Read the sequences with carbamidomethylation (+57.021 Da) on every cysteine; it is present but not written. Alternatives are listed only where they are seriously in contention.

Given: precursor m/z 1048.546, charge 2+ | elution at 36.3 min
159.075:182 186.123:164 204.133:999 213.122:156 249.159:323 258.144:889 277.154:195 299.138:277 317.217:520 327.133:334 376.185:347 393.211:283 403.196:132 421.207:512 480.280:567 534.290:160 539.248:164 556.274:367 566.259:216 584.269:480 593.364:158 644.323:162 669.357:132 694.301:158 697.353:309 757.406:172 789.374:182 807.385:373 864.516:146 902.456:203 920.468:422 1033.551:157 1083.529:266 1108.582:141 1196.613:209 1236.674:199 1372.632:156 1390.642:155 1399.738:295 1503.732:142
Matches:
1. TGVYYIYKEDGTLIYIGK (high)
Elemental formula: C100H150N20O29
Intensity explained: 74%
Bonds covered: 13 of 17
Precursor neutral mass: 2095.077 Da
Assigned peaks: 159.08 b_2; 186.12 y_2-18; 204.13 y_2; 249.16 internal-YI-28; 258.14 b_3; 277.15 internal-YI; 299.14 internal-YY-28; 317.22 y_3; 327.13 internal-YY; 393.21 a_4; 403.20 b_4-18; 421.21 b_4; 480.28 y_4; 534.29 internal-IYKE; 556.27 a_5; 566.26 b_5-18; 584.27 b_5; 593.36 y_5; 669.36 a_6; 697.35 b_6; 864.52 y_8; 1108.58 y_10; 1236.67 y_11; 1372.63 b_12-18; 1390.64 b_12; 1399.74 y_12; 1503.73 b_13

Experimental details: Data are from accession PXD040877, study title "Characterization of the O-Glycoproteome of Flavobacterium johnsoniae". Sample organism: Flavobacterium johnsoniae UW101. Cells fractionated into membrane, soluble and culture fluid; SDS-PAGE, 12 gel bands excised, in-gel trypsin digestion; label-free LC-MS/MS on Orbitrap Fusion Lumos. Sample details: strain: UW101; material: soluble fraction; extract: SDS-PAGE gel bands, trypsin digest. Enzyme used for proteolysis: trypsin. Mass spectrometer: Orbitrap Fusion Lumos.